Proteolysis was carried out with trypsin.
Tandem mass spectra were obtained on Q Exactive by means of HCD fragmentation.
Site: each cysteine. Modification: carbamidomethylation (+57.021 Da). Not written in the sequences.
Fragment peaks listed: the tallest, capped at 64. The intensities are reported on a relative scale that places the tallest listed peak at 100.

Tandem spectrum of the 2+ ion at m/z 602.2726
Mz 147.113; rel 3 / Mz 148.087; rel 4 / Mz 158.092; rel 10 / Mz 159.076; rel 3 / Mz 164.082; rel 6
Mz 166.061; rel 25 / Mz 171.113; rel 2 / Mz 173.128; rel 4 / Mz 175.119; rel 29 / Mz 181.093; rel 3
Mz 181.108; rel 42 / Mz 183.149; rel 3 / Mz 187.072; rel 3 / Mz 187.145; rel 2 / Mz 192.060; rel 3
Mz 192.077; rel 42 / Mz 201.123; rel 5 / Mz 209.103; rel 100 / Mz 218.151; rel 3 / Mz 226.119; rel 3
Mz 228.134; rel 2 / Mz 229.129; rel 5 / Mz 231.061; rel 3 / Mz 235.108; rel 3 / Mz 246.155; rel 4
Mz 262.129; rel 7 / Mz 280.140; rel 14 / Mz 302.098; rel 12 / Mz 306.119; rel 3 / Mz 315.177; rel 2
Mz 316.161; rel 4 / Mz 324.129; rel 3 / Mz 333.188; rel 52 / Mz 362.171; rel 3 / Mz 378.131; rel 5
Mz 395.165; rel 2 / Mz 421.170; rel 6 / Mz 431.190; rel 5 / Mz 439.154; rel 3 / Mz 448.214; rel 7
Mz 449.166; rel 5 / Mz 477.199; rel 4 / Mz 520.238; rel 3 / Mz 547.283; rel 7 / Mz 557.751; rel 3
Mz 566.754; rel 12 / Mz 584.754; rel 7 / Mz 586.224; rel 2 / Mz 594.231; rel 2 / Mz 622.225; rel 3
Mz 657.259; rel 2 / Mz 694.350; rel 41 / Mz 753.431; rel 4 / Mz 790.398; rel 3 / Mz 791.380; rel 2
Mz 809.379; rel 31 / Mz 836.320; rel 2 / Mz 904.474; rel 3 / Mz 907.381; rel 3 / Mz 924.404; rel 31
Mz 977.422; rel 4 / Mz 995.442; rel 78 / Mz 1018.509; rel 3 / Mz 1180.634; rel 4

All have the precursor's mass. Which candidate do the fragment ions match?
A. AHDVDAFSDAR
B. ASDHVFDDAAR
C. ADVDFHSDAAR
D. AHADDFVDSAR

Pick D, AHADDFVDSAR. Matching the b and y ions to the spectrum gives 7 for A, 4 for B, 4 for C and 14 for D.

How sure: 0.99
Marked peaks: {"158.09": "y1-NH3", "159.08": "int SA", "175.12": "y1", "181.11": "a2", "187.07": "int AD", "209.10": "b2", "229.13": "y2-NH3", "231.06": "int DD", "246.16": "y2", "262.13": "b3-H2O", "280.14": "b3", "302.10": "int ADD", "315.18": "y3-H2O", "316.16": "y3-NH3", "324.13": "int HAD", "333.19": "y3", "362.17": "int DFV", "378.13": "int DDF", "395.17": "b4", "431.19": "y4-NH3", "439.15": "int HADD", "448.21": "y4", "449.17": "int ADDF", "477.20": "int DDFV", "547.28": "y5", "557.75": "y10-H2O^2", "566.75": "y10^2", "657.26": "b6", "694.35": "y6", "809.38": "y7", "907.38": "y8-NH3", "924.40": "y8", "977.42": "y9-H2O", "995.44": "y9"}